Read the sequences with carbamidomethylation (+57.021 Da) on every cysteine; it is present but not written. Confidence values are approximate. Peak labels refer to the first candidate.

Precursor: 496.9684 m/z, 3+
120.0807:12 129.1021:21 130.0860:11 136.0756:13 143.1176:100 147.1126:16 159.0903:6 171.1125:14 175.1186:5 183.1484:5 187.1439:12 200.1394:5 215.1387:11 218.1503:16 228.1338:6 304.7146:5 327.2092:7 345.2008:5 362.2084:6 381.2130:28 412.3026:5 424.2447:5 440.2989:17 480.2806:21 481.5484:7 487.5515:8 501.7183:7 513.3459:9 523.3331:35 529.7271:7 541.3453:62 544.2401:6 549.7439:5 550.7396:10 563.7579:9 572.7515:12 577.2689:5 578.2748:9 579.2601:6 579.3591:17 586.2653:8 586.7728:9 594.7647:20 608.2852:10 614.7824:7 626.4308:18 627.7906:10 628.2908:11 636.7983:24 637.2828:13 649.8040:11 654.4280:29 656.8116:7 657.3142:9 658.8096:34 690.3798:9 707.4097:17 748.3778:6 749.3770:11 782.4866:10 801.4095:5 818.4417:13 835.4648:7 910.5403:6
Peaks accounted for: 147.11 (y1) | 218.15 (y2) | 381.21 (y3) | 480.28 (y4) | 707.41 (y6) | 835.46 (y7) | 327.21 (b3) | 440.30 (b4) | 541.35 (b5) | 654.43 (b6) | 782.49 (b7) | 910.54 (b8) | 129.10 (y1-H2O) | 130.09 (y1-NH3) | 200.14 (y2-H2O) | 690.38 (y6-NH3) | 818.44 (y7-NH3) | 523.33 (b5-H2O) | 412.30 (a4) | 513.35 (a5) | 626.43 (a6) | 362.21 (int. VVY) | 136.08 (imm Y)
Candidate sequences:
1. RLGLTLQQVVYAK - very high
Share of listed intensity explained: 44% | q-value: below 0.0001 | Order not fixed by the main ion series: R1-G3

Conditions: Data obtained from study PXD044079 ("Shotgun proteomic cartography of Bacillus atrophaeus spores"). Organism: Bacillus atrophaeus ATCC 9372. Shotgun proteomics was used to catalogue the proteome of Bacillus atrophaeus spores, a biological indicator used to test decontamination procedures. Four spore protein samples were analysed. Recorded for this sample: strain: ATCC 9372; material: spores; extract: SDS-PAGE single band, trypsin digest. The sample was digested using trypsin. Instrument | Q Exactive HF.